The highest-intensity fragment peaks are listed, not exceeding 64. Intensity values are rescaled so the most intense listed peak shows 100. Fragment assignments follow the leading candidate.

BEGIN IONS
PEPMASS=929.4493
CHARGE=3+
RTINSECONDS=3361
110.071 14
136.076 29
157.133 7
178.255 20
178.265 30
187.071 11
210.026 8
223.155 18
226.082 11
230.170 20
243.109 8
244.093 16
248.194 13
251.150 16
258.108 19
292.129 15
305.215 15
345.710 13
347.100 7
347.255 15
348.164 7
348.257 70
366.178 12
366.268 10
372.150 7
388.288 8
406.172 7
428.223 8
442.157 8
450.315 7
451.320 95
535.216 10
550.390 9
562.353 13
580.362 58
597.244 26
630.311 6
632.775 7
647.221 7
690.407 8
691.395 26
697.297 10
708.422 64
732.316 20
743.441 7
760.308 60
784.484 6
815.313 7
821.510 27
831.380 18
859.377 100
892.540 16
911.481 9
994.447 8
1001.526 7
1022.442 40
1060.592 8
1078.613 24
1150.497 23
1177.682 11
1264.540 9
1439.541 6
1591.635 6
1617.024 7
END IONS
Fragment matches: 451.32 [y1] | 580.36 [y2] | 708.42 [y3] | 821.51 [y4] | 892.54 [y5] | 1078.61 [y7] | 1177.68 [y8] | 251.15 [b2] | 366.18 [b3] | 597.24 [b5] | 760.31 [b6] | 859.38 [b7] | 1022.44 [b8] | 1150.50 [b9] | 1264.54 [b10] | 632.78 [b10 2+] | 697.30 [b11 2+] | 562.35 [y2-H2O] | 690.41 [y3-H2O] | 691.40 [y3-NH3] | 345.71 [y3-H2O 2+] | 1060.59 [y7-H2O] | 348.16 [b3-H2O] | 1591.64 [b13-H2O] | 223.16 [a2] | 732.32 [a6] | 831.38 [a7] | 994.45 [a8] | 187.07 [int(GE)] | 226.08 [int(NE-H2O)] | 243.11 [int(QN)] | 244.09 [int(NE)] | 258.11 [int(QE)] | 292.13 [int(YQ)] | 347.10 [int(DC[Carbamidomethyl]A)] | 372.15 [int(QNE)] | 406.17 [int(YQN)] | 535.22 [int(YQNE)] | 110.07 [immonium H] | 136.08 [immonium Y] | 305.22 [cleaved tag]
Rank 1: HIDC[Carbamidomethyl]AYVYQNESEVGEAIQEK[TMTpro]
Confidence in the match: 99%
Elemental formula: C114[13C]7H185N29[15N]2O42S
Monoisotopic mass: 2785.3190 Da
Mass error: +2.5 ppm
Explained intensity: 76%
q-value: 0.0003
Protein match: aldose reductase (Akr1b10, Q8BIV6)
Residues: 42-62
Species: Mus musculus
Measured neutral mass: 2785.326 Da

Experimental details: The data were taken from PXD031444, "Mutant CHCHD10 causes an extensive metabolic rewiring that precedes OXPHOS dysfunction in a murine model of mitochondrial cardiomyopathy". Source organism: Mus musculus. Experimental condition: material: heart. Digestion protease: trypsin. Mass spectrometer Orbitrap Fusion Lumos, fragmentation HCD.